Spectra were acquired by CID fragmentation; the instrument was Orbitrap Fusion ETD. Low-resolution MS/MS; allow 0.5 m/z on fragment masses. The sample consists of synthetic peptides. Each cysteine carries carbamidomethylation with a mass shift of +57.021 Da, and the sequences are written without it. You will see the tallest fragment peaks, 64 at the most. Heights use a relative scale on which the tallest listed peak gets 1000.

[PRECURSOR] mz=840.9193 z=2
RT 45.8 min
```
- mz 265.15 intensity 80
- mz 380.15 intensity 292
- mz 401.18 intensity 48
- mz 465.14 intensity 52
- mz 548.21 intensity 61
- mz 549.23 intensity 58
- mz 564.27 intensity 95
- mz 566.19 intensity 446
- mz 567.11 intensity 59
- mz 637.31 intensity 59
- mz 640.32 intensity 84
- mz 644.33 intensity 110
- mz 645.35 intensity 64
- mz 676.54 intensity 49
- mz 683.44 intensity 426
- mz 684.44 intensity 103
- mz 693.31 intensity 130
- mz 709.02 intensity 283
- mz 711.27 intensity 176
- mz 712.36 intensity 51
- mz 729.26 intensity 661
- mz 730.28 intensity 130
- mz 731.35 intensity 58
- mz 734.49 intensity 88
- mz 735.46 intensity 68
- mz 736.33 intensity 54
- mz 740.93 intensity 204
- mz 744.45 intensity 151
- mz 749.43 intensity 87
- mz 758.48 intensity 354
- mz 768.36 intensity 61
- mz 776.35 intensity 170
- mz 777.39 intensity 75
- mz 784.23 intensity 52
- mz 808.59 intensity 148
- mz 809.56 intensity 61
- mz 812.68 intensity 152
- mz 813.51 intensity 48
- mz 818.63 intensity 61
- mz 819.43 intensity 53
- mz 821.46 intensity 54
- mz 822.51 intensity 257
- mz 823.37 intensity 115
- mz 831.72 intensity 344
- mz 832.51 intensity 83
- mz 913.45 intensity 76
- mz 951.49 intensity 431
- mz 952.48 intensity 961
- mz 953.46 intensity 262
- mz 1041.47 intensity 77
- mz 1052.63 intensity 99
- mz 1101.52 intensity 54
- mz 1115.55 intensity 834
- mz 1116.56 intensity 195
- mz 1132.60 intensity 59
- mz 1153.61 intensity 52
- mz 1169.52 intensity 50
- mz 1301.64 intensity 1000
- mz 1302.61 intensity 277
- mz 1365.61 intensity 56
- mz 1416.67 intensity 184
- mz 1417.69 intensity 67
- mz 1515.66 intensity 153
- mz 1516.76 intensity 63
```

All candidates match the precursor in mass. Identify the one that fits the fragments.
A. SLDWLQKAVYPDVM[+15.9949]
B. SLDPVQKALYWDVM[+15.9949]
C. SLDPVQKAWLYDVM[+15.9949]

B

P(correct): 0.99
Peak labels:
265.15	y2
380.15	y3
548.21	y4-H2O
566.19	y4
567.11	y4 13C
640.32	b6
683.44	y11 2+
709.02	b12 2+
711.27	y5-H2O
712.36	y5-H2O 13C
729.26	y5
730.28	y5 13C
740.93	y12 2+
758.48	b13 2+
768.36	b7
821.46	b8-H2O
831.72	p-H2O 2+
913.45	y7
952.48	b9
953.46	b9 13C
1041.47	y8
1115.55	b10
1116.56	b10 13C
1169.52	y9
1301.64	b11
1302.61	b11 13C
1365.61	y11
1416.67	b12
1417.69	b12 13C
1515.66	b13
1516.76	b13 13C